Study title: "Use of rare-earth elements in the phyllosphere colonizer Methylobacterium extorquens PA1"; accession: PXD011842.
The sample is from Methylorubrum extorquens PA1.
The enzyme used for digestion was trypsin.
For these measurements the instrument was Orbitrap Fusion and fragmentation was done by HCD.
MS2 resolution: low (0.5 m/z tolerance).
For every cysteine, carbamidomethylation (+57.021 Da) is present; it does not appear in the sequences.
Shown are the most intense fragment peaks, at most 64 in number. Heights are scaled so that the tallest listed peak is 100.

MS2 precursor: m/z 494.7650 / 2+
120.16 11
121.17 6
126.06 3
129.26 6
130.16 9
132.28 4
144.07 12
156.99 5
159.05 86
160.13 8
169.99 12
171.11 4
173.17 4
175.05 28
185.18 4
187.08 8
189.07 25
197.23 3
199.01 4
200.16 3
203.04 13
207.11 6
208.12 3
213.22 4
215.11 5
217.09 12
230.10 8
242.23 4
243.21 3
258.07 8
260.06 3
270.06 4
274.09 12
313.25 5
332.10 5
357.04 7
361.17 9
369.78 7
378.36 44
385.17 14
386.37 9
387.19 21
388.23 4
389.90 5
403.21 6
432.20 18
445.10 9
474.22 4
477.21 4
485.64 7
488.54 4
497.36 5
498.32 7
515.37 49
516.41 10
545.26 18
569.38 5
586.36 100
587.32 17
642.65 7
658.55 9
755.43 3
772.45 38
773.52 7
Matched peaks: y1 (175.05) | y2 (274.09) | y3 (387.19) | y4 (515.37) | y5 (586.36) | y6 (772.45) | b2 (217.09) | b3 (403.21) | b4 (474.22) | y4-17 (498.32) | y5-17 (569.38) | y6-17 (755.43) | b2-18 (199.01) | b3-18 (385.17) | a2 (189.07) | W immonium (159.05) | y3 isotope (388.23) | y4 isotope (516.41) | y5 isotope (587.32) | y6 isotope (773.52)
Putative peptide: DTWAQLVR (99%)
Mods: none; Elemental formula: C44H69N13O13; Theoretical neutral mass: 987.5138 Da; Intensity explained: 57%; Bond coverage: 6 of 7; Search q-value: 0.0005; Observed mass: 987.515 Da; Stretches of unproven order: D1-T2